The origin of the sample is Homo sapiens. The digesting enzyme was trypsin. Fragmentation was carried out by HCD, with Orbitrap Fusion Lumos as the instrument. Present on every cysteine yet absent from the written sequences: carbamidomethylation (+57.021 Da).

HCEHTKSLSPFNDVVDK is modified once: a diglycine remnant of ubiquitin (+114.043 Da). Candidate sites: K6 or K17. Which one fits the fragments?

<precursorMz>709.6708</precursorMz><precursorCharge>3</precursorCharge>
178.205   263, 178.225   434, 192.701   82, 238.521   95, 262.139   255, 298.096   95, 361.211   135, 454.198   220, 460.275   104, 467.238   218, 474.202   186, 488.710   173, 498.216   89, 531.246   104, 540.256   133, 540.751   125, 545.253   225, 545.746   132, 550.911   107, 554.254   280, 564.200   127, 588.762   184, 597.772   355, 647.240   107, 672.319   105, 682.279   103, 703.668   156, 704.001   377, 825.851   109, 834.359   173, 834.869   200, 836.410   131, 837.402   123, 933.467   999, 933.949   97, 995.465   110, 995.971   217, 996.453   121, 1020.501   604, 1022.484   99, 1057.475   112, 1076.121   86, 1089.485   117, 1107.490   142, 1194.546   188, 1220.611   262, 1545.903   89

Judged by b9^2 at 597.772, y8 at 933.467 and y9 at 1020.501, the fit is to K6 and not to K17. The modification is placed on K6, which gives HCEHTK[GG]SLSPFNDVVDK.

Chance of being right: 99%
Matched peaks:
m/z 933.467: y8
m/z 1020.501: y9
m/z 704.001: parent-17^3
m/z 597.772: b9^2
m/z 554.254: b8^2
m/z 1220.611: y11
m/z 262.139: y2
m/z 545.253: b8-18^2
m/z 454.198: b6^2
m/z 467.238: y8^2
m/z 995.971: y16^2 isotope
m/z 1194.546: b9
m/z 588.762: b9-18^2
m/z 488.710: b7-18^2
m/z 834.359: b13^2
m/z 703.668: parent-18^3
m/z 1107.490: b8
m/z 361.211: y3
m/z 545.746: b8-17^2
m/z 836.410: y7
m/z 564.200: b4
m/z 1089.485: b8-18
m/z 995.465: y16^2
m/z 825.851: b13-17^2
m/z 647.240: b5-18
m/z 672.319: y6-17
m/z 460.275: y4
m/z 298.096: b2